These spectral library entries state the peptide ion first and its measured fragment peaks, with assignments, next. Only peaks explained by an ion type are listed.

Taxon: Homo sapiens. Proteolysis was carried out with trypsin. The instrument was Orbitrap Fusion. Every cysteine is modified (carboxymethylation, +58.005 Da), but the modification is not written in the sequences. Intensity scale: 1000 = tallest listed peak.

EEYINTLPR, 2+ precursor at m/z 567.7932
136.076 / 584 [imm Y]
175.119 / 319 [y(1)]
231.098 / 180 [a(2)]
255.147 / 150 [y(2)-NH3]
259.093 / 225 [b(2)]
272.172 / 312 [y(2)]
486.309 / 229 [y(4)]
600.350 / 1000 [y(5)]
696.411 / 190 [y(6)-NH3]
713.435 / 327 [y(6)]
876.494 / 448 [y(7)]
Estimated confidence: very strong, 99%